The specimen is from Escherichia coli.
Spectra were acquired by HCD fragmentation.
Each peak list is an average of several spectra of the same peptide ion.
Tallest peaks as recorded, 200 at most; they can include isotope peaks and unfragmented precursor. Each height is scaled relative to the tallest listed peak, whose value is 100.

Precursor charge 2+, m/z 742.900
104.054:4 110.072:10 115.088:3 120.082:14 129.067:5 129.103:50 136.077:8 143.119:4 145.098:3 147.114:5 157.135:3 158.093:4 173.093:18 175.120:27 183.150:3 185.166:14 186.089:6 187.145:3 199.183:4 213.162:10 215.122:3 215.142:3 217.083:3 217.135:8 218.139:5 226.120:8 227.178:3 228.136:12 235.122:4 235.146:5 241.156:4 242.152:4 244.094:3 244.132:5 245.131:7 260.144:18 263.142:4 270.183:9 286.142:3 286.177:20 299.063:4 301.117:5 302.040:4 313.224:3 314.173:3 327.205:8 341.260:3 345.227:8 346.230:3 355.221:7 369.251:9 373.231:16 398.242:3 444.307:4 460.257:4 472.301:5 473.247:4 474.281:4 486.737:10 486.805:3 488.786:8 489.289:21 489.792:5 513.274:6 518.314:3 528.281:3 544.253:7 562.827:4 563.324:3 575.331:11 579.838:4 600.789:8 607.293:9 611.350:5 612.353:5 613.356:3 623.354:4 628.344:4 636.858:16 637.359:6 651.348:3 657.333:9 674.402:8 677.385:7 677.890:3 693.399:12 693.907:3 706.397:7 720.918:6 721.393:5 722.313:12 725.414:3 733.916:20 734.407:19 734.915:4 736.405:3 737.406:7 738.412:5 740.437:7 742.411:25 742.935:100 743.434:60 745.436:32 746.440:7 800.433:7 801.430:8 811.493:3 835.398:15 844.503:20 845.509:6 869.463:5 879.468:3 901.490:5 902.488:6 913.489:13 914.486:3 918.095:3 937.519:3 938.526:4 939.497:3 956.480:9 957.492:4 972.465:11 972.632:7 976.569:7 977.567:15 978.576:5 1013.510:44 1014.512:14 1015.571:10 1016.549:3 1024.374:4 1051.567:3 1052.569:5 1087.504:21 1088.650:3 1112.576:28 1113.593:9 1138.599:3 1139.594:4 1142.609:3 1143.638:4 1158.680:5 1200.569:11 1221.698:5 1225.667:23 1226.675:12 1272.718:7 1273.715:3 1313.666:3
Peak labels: 175.120 [y1] | 518.314 [y4] | 706.397 [y6] | 869.463 [y7] | 956.480 [y8] | 1013.510 [y9] | 1112.576 [y10] | 1225.667 [y11] | 677.385 [y12++] | 260.144 [b2] | 373.231 [b3] | 472.301 [b4] | 158.093 [y1-NH3] | 355.221 [b3-H2O] | 345.227 [a3] | 444.307 [a4] | 226.120 [VGS-H2O internal] | 244.132 [VGS internal] | 270.183 [LVG internal] | 286.142 [TSP internal] | 341.260 [KLV internal] | 104.054 [imm. M] | 120.082 [imm. F] | 136.077 [imm. Y] | 346.230 [a3 isotope] | 677.890 [y12++ isotope] | 957.492 [y8 isotope] | 1014.512 [y9 isotope] | 1113.593 [y10 isotope] | 1226.675 [y11 isotope]
Top hit: MKLVGSYTSPFVR (confidence 0.99)
Mods: none
Calculated mass: 1483.7857 Da
Share of listed intensity explained: 23%
Species: Escherichia coli